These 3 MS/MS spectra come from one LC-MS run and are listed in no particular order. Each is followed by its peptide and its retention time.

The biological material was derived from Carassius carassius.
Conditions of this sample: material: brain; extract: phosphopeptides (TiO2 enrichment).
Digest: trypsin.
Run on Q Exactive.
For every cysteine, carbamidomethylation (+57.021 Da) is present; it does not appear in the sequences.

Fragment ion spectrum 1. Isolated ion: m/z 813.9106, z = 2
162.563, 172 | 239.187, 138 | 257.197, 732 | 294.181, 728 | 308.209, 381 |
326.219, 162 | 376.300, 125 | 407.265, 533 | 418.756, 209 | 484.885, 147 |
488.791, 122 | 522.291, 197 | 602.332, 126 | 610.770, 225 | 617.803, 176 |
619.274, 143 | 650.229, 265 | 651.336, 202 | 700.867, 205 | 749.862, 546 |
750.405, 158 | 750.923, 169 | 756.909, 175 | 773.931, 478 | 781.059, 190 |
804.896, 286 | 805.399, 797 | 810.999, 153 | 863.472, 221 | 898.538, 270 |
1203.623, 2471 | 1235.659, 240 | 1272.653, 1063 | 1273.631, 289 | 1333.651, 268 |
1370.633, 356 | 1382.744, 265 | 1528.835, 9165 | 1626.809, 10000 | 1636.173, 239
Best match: KKS[+79.9663]PNELVEDLFK [very strong]
Fragment matches: [(294.181, "y(2)"), (407.265, "y(3)"), (522.291, "y(4)"), (651.336, "y(5)"), (750.405, "y(6)"), (1203.623, "y(10)"), (1370.633, "y(11)"), (749.862, "y(12)^2"), (257.197, "b(2)"), (1333.651, "b(11)"), (1272.653, "y(11)-H3PO4"), (700.867, "y(12)-H3PO4^2"), (239.187, "b(2)-H2O"), (326.219, "b(3)-H3PO4"), (1235.659, "b(11)-H3PO4"), (1382.744, "b(12)-H3PO4"), (804.896, "prec-H2O^2"), (805.399, "prec-NH3^2"), (1626.809, "prec")]
Eluted at 93.3 min

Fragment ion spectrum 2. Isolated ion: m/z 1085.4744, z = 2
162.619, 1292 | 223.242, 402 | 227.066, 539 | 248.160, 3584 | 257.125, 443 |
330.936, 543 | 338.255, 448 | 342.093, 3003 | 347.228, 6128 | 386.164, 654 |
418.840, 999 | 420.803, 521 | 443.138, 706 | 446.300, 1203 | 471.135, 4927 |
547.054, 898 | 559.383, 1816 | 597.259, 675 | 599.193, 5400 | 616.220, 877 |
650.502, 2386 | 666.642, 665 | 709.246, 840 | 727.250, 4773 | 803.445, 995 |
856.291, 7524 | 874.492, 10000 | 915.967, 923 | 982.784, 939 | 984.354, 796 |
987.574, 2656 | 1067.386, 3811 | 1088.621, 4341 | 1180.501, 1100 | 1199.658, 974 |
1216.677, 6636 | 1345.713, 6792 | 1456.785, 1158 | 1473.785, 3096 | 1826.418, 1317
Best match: [+42.0106]-S[+79.9663]DDEQQEQTIAEDLVVTK [very strong]
Fragment matches: [(248.160, "y(2)"), (347.228, "y(3)"), (446.300, "y(4)"), (559.383, "y(5)"), (803.445, "y(7)"), (874.492, "y(8)"), (987.574, "y(9)"), (1088.621, "y(10)"), (1216.677, "y(11)"), (1345.713, "y(12)"), (1473.785, "y(13)"), (1199.658, "y(11)-NH3"), (227.066, "b(2)-H3PO4"), (342.093, "b(3)-H3PO4"), (471.135, "b(4)-H3PO4"), (599.193, "b(5)-H3PO4"), (727.250, "b(6)-H3PO4"), (856.291, "b(7)-H3PO4"), (984.354, "b(8)-H3PO4"), (257.125, "internal QQ"), (386.164, "internal EQQ")]
Eluted at 152.7 min

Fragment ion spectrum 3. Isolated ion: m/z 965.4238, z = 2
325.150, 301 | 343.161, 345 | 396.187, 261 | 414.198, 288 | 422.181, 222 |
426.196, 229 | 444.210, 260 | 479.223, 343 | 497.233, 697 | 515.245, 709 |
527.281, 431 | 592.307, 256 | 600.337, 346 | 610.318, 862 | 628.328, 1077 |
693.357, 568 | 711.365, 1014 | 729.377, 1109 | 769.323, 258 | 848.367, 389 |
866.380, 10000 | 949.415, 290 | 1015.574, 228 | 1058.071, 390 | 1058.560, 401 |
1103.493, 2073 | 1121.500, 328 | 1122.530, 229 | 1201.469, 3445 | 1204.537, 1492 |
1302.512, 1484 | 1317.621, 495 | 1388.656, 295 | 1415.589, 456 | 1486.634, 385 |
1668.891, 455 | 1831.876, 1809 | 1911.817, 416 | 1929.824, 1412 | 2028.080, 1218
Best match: TPGSTAITPGT[+79.9663]PPSYSCR [very strong]
Fragment matches: [(422.181, "y(3)"), (769.323, "y(6)"), (866.380, "y(7)"), (1201.469, "y(10)"), (1302.512, "y(11)"), (1415.589, "y(12)"), (1486.634, "y(13)"), (343.161, "b(4)"), (444.210, "b(5)"), (515.245, "b(6)"), (628.328, "b(7)"), (729.377, "b(8)"), (848.367, "y(7)-H2O"), (949.415, "y(8)-H3PO4"), (1103.493, "y(10)-H3PO4"), (1204.537, "y(11)-H3PO4"), (1317.621, "y(12)-H3PO4"), (1388.656, "y(13)-H3PO4"), (325.150, "b(4)-H2O"), (426.196, "b(5)-H2O"), (497.233, "b(6)-H2O"), (610.318, "b(7)-H2O"), (711.365, "b(8)-H2O"), (600.337, "a(7)"), (414.198, "internal PGSTA"), (527.281, "internal PGSTAI")]
Eluted at 66.0 min